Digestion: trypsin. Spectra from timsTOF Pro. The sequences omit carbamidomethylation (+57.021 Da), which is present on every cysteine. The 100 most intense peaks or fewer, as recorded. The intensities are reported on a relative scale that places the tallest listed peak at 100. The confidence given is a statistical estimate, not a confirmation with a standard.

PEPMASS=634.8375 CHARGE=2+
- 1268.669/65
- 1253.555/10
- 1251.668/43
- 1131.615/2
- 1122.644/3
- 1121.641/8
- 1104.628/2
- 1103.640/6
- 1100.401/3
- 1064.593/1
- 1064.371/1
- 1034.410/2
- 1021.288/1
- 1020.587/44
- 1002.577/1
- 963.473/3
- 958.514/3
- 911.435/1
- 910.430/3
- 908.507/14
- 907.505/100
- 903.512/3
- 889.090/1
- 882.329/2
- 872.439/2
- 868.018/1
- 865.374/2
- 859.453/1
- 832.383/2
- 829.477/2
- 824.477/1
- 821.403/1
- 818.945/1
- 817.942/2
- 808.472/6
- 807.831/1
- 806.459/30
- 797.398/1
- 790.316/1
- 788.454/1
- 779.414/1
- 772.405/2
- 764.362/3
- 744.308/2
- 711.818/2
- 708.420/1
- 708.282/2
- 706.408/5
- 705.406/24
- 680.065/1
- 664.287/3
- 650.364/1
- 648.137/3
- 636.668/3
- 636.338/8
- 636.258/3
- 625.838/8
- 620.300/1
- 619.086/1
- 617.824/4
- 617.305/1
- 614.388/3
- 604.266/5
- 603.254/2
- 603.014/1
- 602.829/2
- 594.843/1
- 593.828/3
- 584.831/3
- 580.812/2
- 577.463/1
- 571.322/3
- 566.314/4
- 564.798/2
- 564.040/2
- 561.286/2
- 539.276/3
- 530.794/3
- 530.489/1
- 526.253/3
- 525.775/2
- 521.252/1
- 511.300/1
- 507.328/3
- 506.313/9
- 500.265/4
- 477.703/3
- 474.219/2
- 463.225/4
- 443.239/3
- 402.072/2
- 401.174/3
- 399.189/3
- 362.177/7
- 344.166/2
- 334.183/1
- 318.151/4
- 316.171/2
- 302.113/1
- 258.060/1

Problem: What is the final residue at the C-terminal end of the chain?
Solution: Arginine, written R.

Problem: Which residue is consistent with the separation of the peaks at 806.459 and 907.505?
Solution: Peak-to-peak difference 101.046; matches threonine (T), residue mass 101.048.

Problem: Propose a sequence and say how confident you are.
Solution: M[Oxidation]TITTAQFALR
Reliability: near certain

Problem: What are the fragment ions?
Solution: {"506.31": "y4", "705.41": "y6", "806.46": "y7", "907.51": "y8", "1020.59": "y9", "1121.64": "y10", "362.18": "b3", "463.23": "b4", "910.43": "b8", "788.45": "y7-H2O", "1002.58": "y9-H2O", "1103.64": "y10-H2O", "1104.63": "y10-NH3", "344.17": "b3-H2O", "617.31": "b6-H2O", "963.47": "b9-H2O", "334.18": "a3", "625.84": "precursor-H2O²⁺", "1268.67": "precursor", "706.41": "y6+i", "908.51": "y8+i", "911.44": "b8+i", "1122.64": "y10+i"}

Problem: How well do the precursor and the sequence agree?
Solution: The mass error is +0.8 ppm, as the calculated m/z is 634.8370.